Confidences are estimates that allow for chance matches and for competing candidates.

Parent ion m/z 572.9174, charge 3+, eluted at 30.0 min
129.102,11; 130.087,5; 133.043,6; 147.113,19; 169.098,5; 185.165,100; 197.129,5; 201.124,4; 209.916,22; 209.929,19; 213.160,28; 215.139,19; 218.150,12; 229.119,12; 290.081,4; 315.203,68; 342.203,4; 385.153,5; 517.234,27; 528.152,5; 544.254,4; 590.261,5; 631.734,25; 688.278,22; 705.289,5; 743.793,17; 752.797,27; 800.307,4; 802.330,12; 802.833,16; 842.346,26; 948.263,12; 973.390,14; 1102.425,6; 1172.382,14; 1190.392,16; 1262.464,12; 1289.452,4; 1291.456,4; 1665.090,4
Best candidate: IVEIC[Carbamidomethyl]EMHDC[Carbamidomethyl]DPAK (99%)
Mods: carbamidomethylation on C5 and carbamidomethylation on C10; Explained intensity: 75%; Backbone bonds with an ion: 12 of 13; Taxon: Synechocystis sp.; Residues the ladder does not order: C10-D11
Matched peaks:
m/z 129.102: y1-18
m/z 130.087: y1-17
m/z 133.043: C(cam) immonium
m/z 147.113: y1
m/z 169.098: internal-PA
m/z 185.165: a2
m/z 201.124: y2-17
m/z 213.160: b2
m/z 218.150: y2
m/z 229.119: internal-VE
m/z 290.081: internal-C[Carbamidomethyl]E
m/z 315.203: y3
m/z 342.203: b3
m/z 528.152: internal-HDC[Carbamidomethyl]D
m/z 590.261: y5
m/z 631.734: y10^2
m/z 688.278: y11^2
m/z 705.289: y6
m/z 743.793: y12-18^2
m/z 752.797: y12^2
m/z 802.330: y13^2
m/z 802.833: y13^2 M+1
m/z 842.346: y7
m/z 973.390: y8
m/z 1102.425: y9
m/z 1262.464: y10

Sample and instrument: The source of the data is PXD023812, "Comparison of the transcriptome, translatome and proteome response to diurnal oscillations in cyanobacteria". The biological material was derived from Synechocystis sp. PCC 6803 substr. GT-I. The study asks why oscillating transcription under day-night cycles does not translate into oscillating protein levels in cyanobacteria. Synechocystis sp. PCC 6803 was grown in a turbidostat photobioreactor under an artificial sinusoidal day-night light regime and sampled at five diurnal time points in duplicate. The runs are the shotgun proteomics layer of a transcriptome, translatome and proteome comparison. The protein sample was treated with trypsin for digestion. The mass spectrometer used was Q Exactive HF, with HCD as the fragmentation method.